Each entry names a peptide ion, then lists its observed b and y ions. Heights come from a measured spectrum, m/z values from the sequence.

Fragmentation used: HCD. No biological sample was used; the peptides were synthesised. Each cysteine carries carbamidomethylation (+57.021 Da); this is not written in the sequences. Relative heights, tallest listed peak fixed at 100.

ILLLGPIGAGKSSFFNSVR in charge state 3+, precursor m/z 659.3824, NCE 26
175.119 <2> = y1
227.175 <48> = b2
340.259 <28> = b3
361.219 <1> = y3
453.344 <3> = b4
475.262 <2> = y4
510.365 <2> = b5
564.793 <2> = y10^2+
600.312 <1> = y11^2+
622.331 <2> = y5
628.823 <8> = y12^2+
685.365 <2> = y13^2+
733.891 <35> = y14^2+
762.402 <100> = y15^2+
769.399 <2> = y6
818.944 <64> = y16^2+
856.431 <2> = y7
875.486 <99> = y17^2+
932.028 <15> = y18^2+
943.463 <5> = y8
1071.558 <1> = y9
1128.580 <2> = y10
1199.617 <1> = y11
1256.638 <2> = y12

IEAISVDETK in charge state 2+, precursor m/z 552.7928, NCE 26
147.113 <1> = y1
243.134 <58> = b2
248.160 <3> = y2
314.171 <30> = b3
377.203 <2> = y3
396.211 <1> = y7^2+
427.255 <3> = b4
431.729 <1> = y8^2+
492.230 <6> = y4
496.251 <1> = y9^2+
514.287 <1> = b5
591.298 <7> = y5
678.330 <47> = y6
791.415 <24> = y7
862.452 <100> = y8
991.494 <23> = y9

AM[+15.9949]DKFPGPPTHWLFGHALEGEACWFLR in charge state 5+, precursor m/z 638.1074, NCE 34
175.119 <36> = y1
218.139 <2> = y3^2+
219.080 <9> = b2
288.203 <34> = y2
311.179 <4> = y4^2+
334.107 <7> = b3
391.194 <10> = y5^2+
430.702 <3> = b8^2+
435.271 <94> = y3
462.202 <9> = b4
598.282 <9> = b11^2+
609.270 <17> = b5
612.628 <23> = b16^3+
621.351 <100> = y4
636.307 <25> = b17^3+
674.001 <7> = b18^3+
676.327 <2> = y11^2+
691.322 <6> = b12^2+
717.016 <12> = b19^3+
736.023 <17> = b20^3+
747.864 <5> = b13^2+
763.344 <7> = b7
773.367 <6> = y13^2+
779.037 <16> = b21^3+
781.381 <25> = y5
802.716 <5> = b22^3+
808.728 <2> = y20^3+
849.909 <13> = b15^2+
852.419 <8> = y6
918.438 <4> = b16^2+
953.956 <3> = b17^2+
1038.483 <3> = y8
1058.498 <2> = b10
1167.525 <2> = y9
1280.609 <2> = y10

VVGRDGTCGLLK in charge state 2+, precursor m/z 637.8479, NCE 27
147.113 <77> = y1
260.197 <41> = y2
451.711 <16> = b9^2+
508.253 <16> = b10^2+
527.294 <12> = b5
588.314 <13> = y11^2+
845.393 <13> = b8
902.415 <34> = b9
1015.499 <100> = b10
1076.552 <20> = y10
1128.583 <82> = b11

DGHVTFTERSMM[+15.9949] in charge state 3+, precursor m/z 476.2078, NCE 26
166.053 <88> = y1
297.094 <9> = y2
310.115 <40> = b3
329.153 <4> = b6^2+
379.677 <19> = b7^2+
384.126 <5> = y3
385.662 <35> = y6^2+
409.183 <33> = b4
459.196 <6> = y7^2+
510.231 <72> = b5
522.249 <33> = b9^2+
540.227 <45> = y4
565.765 <91> = b10^2+
631.285 <48> = b11^2+
657.299 <37> = b6
669.269 <100> = y5
758.347 <7> = b7
770.317 <81> = y6